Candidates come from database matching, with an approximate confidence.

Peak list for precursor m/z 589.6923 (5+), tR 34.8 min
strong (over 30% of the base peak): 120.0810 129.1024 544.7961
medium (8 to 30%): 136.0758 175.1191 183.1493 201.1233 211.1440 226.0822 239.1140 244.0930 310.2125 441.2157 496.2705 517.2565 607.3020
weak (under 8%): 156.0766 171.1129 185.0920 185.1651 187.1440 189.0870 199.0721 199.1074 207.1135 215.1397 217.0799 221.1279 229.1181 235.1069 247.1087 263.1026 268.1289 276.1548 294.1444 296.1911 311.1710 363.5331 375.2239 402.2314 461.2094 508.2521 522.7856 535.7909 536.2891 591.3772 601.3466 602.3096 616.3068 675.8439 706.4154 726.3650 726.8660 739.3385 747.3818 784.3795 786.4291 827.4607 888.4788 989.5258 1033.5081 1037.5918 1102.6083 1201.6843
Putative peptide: HTLKDHTAEPTFDTFDPSTPDRLFR
Probability: 0.90
Modifications: none | Error: +3.4 ppm | Matched intensity: 53% | Backbone bonds with an ion: 11 of 24 | Order taken from the database: H1-T2, L3-E9, P10-T11, F12-D13, S18-T19, P20-D21, R22-F24
Fragment matches:
- y1 +R, 175.1191
- y4 +RLF, 591.3772
- y4 2+, 296.1911
- y6 2+ +PD, 402.2314
- y8 2+ +ST, 496.2705
- y9 2+ +P, 544.7961
- y9 3+, 363.5331
- y10 2+ +D, 602.3096
- y11 2+ +F, 675.8439
- y12 2+ +T, 726.3650
- b2 +HT, 239.1140
- b9, 1033.5081
- b9 2+, 517.2565
- b11 2+ +PT, 616.3068
- y6-NH3, 786.4291
- y9-H2O 2+, 535.7909
- b9-H2O 2+, 508.2521
- b11-H2O 2+, 607.3020
- internal PT-CO, 171.1129
- internal PS, 185.0920
- internal TL-CO, 187.1440
- internal ST, 189.0870
- internal DT-H2O, 199.0721
- internal PT, 199.1074
- internal TL, 215.1397
- internal DT, 217.0799
- internal FD-CO, 235.1069
- internal FD, 263.1026
- F immonium, 120.0810
- y12 2+ M+1, 726.8660

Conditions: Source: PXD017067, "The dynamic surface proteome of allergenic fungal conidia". Conditions of this sample: organism: Alternaria alternata; material: resting conidia. Proteins were cut into peptides with trypsin. Spectra from Q Exactive.